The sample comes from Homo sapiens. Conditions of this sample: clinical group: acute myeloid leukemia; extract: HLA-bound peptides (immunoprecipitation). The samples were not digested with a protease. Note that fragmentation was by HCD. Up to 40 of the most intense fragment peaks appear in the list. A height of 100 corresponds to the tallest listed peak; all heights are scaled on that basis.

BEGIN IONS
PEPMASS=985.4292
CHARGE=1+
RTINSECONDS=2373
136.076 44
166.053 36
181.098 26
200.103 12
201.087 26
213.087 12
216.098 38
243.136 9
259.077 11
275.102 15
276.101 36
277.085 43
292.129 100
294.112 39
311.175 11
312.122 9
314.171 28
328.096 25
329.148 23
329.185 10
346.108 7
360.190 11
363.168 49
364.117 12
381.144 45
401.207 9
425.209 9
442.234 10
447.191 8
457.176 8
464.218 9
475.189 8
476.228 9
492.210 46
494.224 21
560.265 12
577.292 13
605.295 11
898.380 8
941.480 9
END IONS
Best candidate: YQAELSQM[Oxidation]
Est. probability: 0.99
Not ruled out: none found
Mods: oxidation on M8 | Molecular formula: C41H64N10O16S | Calculated monoisotopic mass: 984.4222 Da | Matched intensity: 66% | Backbone bonds with an ion: 6 of 7 | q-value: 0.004 | From protein: Keratin, type II cytoskeletal 1 (KRT1, P04264) | Position in protein: 319-326 | Species: Homo sapiens
Assignments: Imm-Y at 136.08 | y1+ at 166.05 | internal-QA at 200.10 | internal-AE at 201.09 | internal-SQ at 216.10 | internal-EL at 243.14 | y2-H2O+ at 276.10 | b2+ at 292.13 | y2+ at 294.11 | internal-AEL at 314.17 | internal-QAE at 329.15 | b3+ at 363.17 | y3+ at 381.14 | a4+ at 464.22 | b4+ at 492.21 | y4+ at 494.22 | b5+ at 605.30